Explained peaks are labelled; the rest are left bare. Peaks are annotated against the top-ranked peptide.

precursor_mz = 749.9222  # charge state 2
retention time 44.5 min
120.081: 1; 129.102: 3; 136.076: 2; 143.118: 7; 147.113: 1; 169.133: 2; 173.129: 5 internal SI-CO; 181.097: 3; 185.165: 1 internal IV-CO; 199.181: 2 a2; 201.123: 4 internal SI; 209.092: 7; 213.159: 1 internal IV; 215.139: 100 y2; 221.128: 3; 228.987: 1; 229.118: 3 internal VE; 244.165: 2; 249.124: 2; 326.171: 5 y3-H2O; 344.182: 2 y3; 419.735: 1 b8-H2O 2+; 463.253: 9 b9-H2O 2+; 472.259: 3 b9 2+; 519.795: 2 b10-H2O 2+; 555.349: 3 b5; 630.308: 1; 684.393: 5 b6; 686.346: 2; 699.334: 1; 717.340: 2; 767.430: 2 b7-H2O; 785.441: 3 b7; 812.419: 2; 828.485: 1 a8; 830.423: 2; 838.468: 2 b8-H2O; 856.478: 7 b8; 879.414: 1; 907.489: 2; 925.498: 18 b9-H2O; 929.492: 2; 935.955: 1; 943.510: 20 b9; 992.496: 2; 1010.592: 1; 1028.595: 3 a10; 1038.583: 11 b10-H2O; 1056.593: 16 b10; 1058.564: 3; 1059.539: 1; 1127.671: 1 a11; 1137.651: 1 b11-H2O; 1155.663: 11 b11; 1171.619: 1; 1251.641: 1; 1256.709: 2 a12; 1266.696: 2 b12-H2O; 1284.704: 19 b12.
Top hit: IIK[Methyl]GEETASIVEPV
Match confidence: 0.65
Alternatives: IIKGE[Methyl]ETASIVEPV (0.20)
Localization is not certain.
Neutral mass: 1497.830 Da

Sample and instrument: Sample details: organism: Metallosphaera javensis; material: whole cells; treatment: none (host monoculture). Proteolysis was carried out with trypsin. The mass spectrometer used was Orbitrap Exploris 480, with HCD as the fragmentation method.